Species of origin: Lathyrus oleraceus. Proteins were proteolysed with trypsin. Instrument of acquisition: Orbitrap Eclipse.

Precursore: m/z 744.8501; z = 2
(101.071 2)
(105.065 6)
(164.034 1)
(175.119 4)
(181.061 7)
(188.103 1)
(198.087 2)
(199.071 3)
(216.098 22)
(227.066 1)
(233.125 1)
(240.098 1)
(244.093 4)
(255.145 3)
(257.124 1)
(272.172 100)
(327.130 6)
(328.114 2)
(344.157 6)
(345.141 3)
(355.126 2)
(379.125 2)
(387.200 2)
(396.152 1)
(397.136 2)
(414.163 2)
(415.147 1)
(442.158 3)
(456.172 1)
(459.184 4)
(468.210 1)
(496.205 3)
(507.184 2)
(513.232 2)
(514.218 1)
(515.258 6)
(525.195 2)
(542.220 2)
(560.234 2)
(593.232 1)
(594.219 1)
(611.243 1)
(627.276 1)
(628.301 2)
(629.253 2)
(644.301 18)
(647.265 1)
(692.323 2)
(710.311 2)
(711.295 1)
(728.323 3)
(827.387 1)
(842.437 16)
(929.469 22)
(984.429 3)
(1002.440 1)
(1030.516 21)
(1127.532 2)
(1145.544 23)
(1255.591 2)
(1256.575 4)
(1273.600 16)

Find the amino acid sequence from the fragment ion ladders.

For the precursor at m/z 744.8501 in charge state 2+, the neutral mass is 1487.686 Da.

y ions: C-terminus first, starting mass water plus a proton (19.018):
y1 175.119: +156.101 = R
y2 272.172: +97.053 = P
y3 387.200: +115.028 = D
y4 515.258: +128.058 = Q
y5 644.301: +129.043 = E
y7 842.437: +198.136 = a gap consistent with V + V
y8 929.469: +87.032 = S
y9 1030.516: +101.047 = T
y10 1145.544: +115.028 = D
y11 1273.600: +128.056 = Q
Subtract the last y ion from the whole peptide (MH+): 215.09 = a gap that fits N + T, or Q + S (order open)

b series from the N-terminal end, starting value H+ (1.007):
b2 216.098: +215.091 = a gap that fits N + T, or Q + S (order open)
b3 344.157: +128.059 = Q
b4 459.184: +115.027 = D
b5 560.234: +101.050 = T
b6 647.265: +87.031 = S

Combined: (215.091 Da)QDTS(198.136 Da)EQDPR. These steps give only the mass of each gap.

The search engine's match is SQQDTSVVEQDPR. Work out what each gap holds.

SQ weighs 215.091, for the gap of 215.091.
VV weighs 198.137, for the gap of 198.136.
Calculated mass 1487.685 Da; observed 1487.686 Da.

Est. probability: 99%
Peak annotations:
m/z 272.172: y2
m/z 1145.544: y10
m/z 929.469: y8
m/z 216.098: b2
m/z 1030.516: y9
m/z 644.301: y5
m/z 842.437: y7
m/z 1273.600: y11
m/z 327.130: b3-NH3
m/z 344.157: b3
m/z 515.258: y4
m/z 459.184: b4
m/z 1256.575: y11-NH3
m/z 244.093: internal-QD
m/z 175.119: y1
m/z 345.141: internal-QDT
m/z 728.323: b7-H2O
m/z 442.158: b4-NH3
m/z 199.071: b2-NH3
m/z 255.145: y2-NH3
m/z 560.234: b5
m/z 628.301: y11-H2O(2+)
m/z 1255.591: y11-H2O
m/z 101.071: imm Q
m/z 387.200: y3
m/z 1127.532: y10-H2O
m/z 629.253: b6-H2O
m/z 542.220: b5-H2O
m/z 692.323: y12-H2O(2+)
m/z 198.087: b2-H2O
m/z 827.387: b8-H2O
m/z 647.265: b6
m/z 257.124: internal-QQ
m/z 627.276: y5-NH3
m/z 188.103: a2